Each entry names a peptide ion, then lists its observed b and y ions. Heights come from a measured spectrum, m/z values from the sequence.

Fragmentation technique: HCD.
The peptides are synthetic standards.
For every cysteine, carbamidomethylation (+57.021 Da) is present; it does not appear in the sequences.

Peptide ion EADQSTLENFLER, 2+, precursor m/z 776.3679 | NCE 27
175.1190 16 y1
201.0870 9 b2
304.1616 21 y2
316.1139 8 b3
417.2456 21 y3
444.1725 11 b4
531.2045 9 b5
554.7853 1 y9(2+)
564.3140 20 y4
618.8146 3 y10(2+)
632.2522 4 b6
676.3281 2 y11(2+)
678.3569 48 y5
745.3363 4 b7
807.3995 87 y6
874.3788 3 b8
920.4836 75 y7
988.4218 2 b9
1021.5313 86 y8
1108.5634 100 y9
1135.4902 2 b10
1236.6219 13 y10
1351.6488 14 y11

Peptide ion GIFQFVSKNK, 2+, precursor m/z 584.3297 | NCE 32
147.1128 14 y1
171.1128 31 b2
261.1557 25 y2
318.1812 16 b3
361.7134 1 y6(2+)
389.2507 12 y3
425.7427 7 y7(2+)
446.2398 7 b4
476.2827 44 y4
499.2769 76 y8(2+)
555.8190 5 y9(2+)
575.3511 43 y5
593.3082 7 b5
692.3766 4 b6
722.4196 100 y6
779.4086 1 b7
850.4781 35 y7
997.5466 43 y8
1021.5466 5 b9

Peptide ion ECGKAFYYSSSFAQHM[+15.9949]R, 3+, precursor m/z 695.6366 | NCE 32
175.1190 100 y1
230.1103 20 y3(2+)
290.0805 28 b2
294.1396 8 y4(2+)
322.1544 24 y2
329.6581 20 y5(2+)
403.1923 24 y6(2+)
446.7083 28 y7(2+)
459.2133 68 y3
475.1969 16 b4
490.2244 20 y8(2+)
533.7404 24 y9(2+)
546.2341 20 b5
587.2719 64 y4
615.2720 28 y10(2+)
658.3090 76 y5
693.3025 16 b6
696.8037 12 y11(2+)
805.3774 40 y6
805.8564 20 y13(2+)
856.3658 32 b7
869.9039 8 y14(2+)
892.4094 44 y7
898.4147 24 y15(2+)
979.4414 28 y8
1019.4291 12 b8
1066.4735 40 y9
1106.4612 8 b9
1229.5367 16 y10

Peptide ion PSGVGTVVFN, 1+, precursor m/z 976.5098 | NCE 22
242.1135 1 b3
280.1292 3 y2
341.1819 13 b4
379.1976 3 y3
398.2034 6 b5
478.2660 2 y4
499.2511 15 b6
579.3137 3 y5
598.3195 68 b7
636.3351 11 y6
697.3879 100 b8
735.4036 4 y7
792.4250 12 y8
844.4564 63 b9
879.4570 3 y9

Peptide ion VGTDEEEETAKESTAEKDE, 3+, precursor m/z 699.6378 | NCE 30
157.0972 29 b2
258.1448 10 b3
263.0874 12 y2
373.1718 8 b4
391.1823 22 y3
518.7433 13 y9(2+)
520.2249 11 y4
591.2620 9 y5
604.7857 5 y11(2+)
631.2570 6 b6
669.3070 11 y12(2+)
692.3098 7 y6
733.8283 13 y13(2+)
779.3417 17 y7
789.3443 12 b15(2+)
798.3496 24 y14(2+)
853.8656 7 b16(2+)
862.8708 25 y15(2+)
908.3843 13 y8
920.3843 45 y16(2+)
970.9082 40 y17(2+)
999.4189 100 y18(2+)
1036.4794 10 y9
1107.5165 7 y10
1208.5641 8 y11

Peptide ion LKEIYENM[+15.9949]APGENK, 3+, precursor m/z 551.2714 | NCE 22
147.1128 1 y1
242.1863 4 b2
261.1557 4 y2
272.6399 22 y5(2+)
308.1585 4 y6(2+)
371.2289 3 b3
381.6762 5 y7(2+)
438.6976 7 y8(2+)
445.7346 4 b7(2+)
447.2198 3 y4
484.3130 8 b4
503.2189 3 y9(2+)
519.2523 32 b8(2+)
544.2725 100 y5
554.7708 16 b9(2+)
584.7506 14 y10(2+)
615.3097 26 y6
647.3763 5 b5
705.8139 3 y12(2+)
762.3451 4 y7
769.8614 3 y13(2+)
776.4189 5 b6
876.3880 3 y8
890.4618 6 b7
1037.4972 2 b8
1108.5343 6 b9

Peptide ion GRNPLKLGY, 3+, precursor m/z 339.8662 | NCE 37
182.0812 20 y1
214.1299 38 b2
239.1026 9 y2
328.1728 100 b3
352.1867 4 y3
425.2256 4 b4
480.2816 21 y4
538.3096 6 b5
593.3657 4 y5
666.4045 1 b6

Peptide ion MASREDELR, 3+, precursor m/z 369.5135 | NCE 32
175.1190 54 y1
203.0849 2 b2
288.2030 51 y2
409.2118 3 y6(2+)
417.2456 20 y3
452.7278 32 y7(2+)
488.2463 100 y8(2+)
532.2725 9 y4
661.3151 18 y5

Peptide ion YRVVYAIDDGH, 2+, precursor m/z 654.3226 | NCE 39
156.0768 100 y1
213.0982 26 y2
320.1717 8 b2
328.1252 9 y3
419.2401 3 b3
433.2502 2 b7(2+)
443.1521 6 y4
518.3085 5 b4
627.2733 2 y6
681.3719 5 b5
752.4090 15 b6
980.5200 15 b8
1095.5470 19 b9
1152.5684 9 b10

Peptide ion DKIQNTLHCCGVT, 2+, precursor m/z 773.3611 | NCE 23
244.1292 5 b2
357.2133 5 b3
436.1860 2 y4
485.2718 2 b4
596.2167 5 y5
599.3148 1 b5
635.7870 9 b10(2+)
664.2977 16 b11(2+)
713.8319 100 b12(2+)
715.8476 5 y12(2+)
733.2756 8 y6
813.4465 5 b7
846.3597 3 y7
947.4073 3 y8
950.5054 7 b8
1061.4503 5 y9
1110.5360 3 b9
1189.5089 4 y10
1302.5929 3 y11